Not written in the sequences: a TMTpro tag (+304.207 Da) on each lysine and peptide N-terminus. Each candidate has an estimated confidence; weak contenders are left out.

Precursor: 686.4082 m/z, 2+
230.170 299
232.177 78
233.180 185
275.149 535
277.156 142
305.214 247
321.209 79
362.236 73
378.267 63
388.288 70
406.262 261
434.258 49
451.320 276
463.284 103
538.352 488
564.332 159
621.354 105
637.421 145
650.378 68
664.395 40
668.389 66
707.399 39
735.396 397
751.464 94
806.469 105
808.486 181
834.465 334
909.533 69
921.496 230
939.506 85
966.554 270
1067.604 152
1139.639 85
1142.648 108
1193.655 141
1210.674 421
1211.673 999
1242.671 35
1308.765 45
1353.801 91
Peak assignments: 305.214 tag ion, 378.267 a1+, 406.262 b1+, 451.320 y1+, 463.284 b2+, 538.352 y2+, 564.332 b3+, 621.354 b4+, 637.421 y3+, 707.399 a5+, 735.396 b5+, 751.464 y4+, 806.469 a6+, 808.486 y5+, 834.465 b6+, 909.533 y6+, 921.496 b7+, 966.554 y7+
Interpretation: TGTGNVSK
Confidence in the match: 0.99
Modifications: only the fixed ones | Monoisotopic mass: 1370.8015 Da | Precursor mass error: +0.3 ppm | Intensity explained: 48% | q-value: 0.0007 | Protein match: Alpha-aminoadipic semialdehyde synthase, mitochondrial (Aass, Q99K67) | Location: 222-229 | Organism: Mus musculus | Specificity: one end was not made by the enzyme | Residues the ladder does not order: none

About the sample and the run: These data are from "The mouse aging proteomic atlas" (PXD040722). Sample origin: Mus musculus. Proteomic atlas of aging across eight mouse tissues (aorta, brain, heart, kidney, liver, lung, gastrocnemius muscle, abdominal skin) from male mice aged 6, 15, 24 and 30 months, with 4 biological replicates per age. Whole-tissue lysates and, for five tissues, a low-soluble protein-enriched fraction were analysed with TMT16plex labelling, so each multiplexed run combines all ages. Experimental condition: strain: C57BL/6J; genotype: wild type; mixed in run: ages 6, 15, 24 and 30 months. The proteins underwent trypsin digestion. Instrument used: Orbitrap Fusion Lumos.